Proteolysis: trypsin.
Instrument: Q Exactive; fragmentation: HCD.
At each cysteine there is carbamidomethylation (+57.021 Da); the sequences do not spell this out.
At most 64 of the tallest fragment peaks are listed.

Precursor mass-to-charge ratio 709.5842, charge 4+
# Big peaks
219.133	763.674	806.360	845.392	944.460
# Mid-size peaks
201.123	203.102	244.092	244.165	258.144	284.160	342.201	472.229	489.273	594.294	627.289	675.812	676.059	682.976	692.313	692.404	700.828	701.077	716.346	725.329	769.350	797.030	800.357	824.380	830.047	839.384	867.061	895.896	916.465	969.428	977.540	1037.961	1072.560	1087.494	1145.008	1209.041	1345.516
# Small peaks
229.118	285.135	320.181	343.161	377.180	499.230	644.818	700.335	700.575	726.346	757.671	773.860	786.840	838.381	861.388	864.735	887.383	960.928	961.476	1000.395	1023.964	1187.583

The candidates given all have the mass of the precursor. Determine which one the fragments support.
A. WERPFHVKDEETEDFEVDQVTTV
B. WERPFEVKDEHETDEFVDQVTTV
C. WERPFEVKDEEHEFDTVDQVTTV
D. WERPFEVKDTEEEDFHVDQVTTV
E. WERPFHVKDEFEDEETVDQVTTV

Option D: WERPFEVKDTEEEDFHVDQVTTV. Looking at matched b and y ions, we get 13 for A, 18 for B, 18 for C, 23 for D and 13 for E.

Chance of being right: 99%
What each peak is:
y2-H2O	201.123
internal TT	203.102
y2	219.133
internal EV	229.118
internal DQ	244.092
internal FH	285.135
y3	320.181
internal VDQ	343.161
b3	472.229
internal DFHV	499.230
b9²⁺	594.294
b10²⁺	644.818
b16³⁺	692.313
b11-H2O²⁺	700.335
b11-NH3²⁺	700.828
b5	716.346
b17³⁺	725.329
b18³⁺	763.674
b12²⁺	773.860
b19³⁺	806.360
b13²⁺	838.381
b20³⁺	839.384
b6	845.392
b14-NH3²⁺	887.383
b14²⁺	895.896
a7	916.465
b7	944.460
b15²⁺	969.428
b16²⁺	1037.961
b8	1072.560
b17²⁺	1087.494
b18²⁺	1145.008
b9	1187.583
b19²⁺	1209.041